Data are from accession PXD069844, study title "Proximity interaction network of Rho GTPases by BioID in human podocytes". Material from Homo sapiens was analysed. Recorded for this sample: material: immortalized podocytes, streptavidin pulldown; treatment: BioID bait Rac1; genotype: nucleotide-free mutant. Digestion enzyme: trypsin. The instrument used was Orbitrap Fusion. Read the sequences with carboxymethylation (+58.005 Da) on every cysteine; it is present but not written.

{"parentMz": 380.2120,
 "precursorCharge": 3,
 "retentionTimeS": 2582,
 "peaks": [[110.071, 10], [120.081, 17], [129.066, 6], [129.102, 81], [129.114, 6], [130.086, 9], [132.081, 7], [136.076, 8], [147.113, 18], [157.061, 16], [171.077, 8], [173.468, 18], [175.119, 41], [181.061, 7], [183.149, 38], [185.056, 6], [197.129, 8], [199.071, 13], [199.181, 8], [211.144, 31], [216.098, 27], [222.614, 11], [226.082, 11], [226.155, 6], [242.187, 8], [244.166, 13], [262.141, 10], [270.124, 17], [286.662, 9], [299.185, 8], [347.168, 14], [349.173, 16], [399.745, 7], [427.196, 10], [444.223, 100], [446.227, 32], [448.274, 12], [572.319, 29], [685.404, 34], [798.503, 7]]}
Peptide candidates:
* NEPLLKPGDR, 0.99
Modified residues: none | Formula: C49H83N15O16 | Monoisotopic mass: 1137.6142 Da | Precursor error: -0.0 ppm | Cleavages seen: 7 of 9 | Protein match: Disco-interacting protein 2 homolog A (DIP2A, Q14689) | Taxon: Homo sapiens
Assignments: 175.119 y1, 347.168 y3, 444.223 y4, 222.614 y4(2+), 572.319 y5, 286.662 y5(2+), 685.404 y6, 399.745 y7(2+), 448.274 y8(2+), 299.185 y8(3+), 427.196 y4-NH3, 226.082 b2-H2O, 216.098 a2, 183.149 int(PL-CO), 211.144 int(PL), 226.155 int(KP), 242.187 int(LK), 129.114 immonium R